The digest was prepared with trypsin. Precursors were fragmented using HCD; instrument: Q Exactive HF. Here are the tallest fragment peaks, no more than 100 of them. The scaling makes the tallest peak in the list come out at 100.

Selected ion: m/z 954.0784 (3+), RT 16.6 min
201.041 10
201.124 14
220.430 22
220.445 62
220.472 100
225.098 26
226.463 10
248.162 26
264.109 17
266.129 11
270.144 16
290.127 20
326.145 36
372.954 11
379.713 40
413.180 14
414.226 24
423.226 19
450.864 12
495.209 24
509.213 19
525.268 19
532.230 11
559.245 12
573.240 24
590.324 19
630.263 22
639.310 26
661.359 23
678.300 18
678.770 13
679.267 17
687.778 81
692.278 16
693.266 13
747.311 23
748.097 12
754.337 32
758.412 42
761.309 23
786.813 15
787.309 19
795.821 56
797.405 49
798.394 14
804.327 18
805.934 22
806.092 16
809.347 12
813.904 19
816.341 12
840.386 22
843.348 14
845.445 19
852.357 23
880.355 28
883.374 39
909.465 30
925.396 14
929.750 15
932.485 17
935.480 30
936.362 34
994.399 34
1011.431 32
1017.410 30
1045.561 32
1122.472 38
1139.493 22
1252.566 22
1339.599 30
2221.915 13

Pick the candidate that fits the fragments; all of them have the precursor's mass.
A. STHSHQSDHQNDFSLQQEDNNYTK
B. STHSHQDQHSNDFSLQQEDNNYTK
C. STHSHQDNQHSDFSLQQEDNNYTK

(A)

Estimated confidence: confident
Marked peaks: 201.124 [internal SL], 225.098 [internal HS], 248.162 [y2], 326.145 [b3], 413.180 [b4], 509.213 [b9++], 525.268 [y4], 532.230 [b5-H2O], 573.240 [b10++], 630.263 [b11++], 639.310 [y5], 678.300 [b6], 678.770 [b12-H2O++], 679.267 [b12-NH3++], 687.778 [b12++], 747.311 [b7-H2O], 754.337 [y6], 761.309 [b13++], 795.821 [b14-H2O++], 852.357 [b15-H2O++], 880.355 [b8], 883.374 [y7], 925.396 [b16++], 994.399 [y8-NH3], 1011.431 [y8], 1017.410 [b9], 1122.472 [y9-NH3], 1139.493 [y9], 1252.566 [y10], 1339.599 [y11], 2221.915 [b19]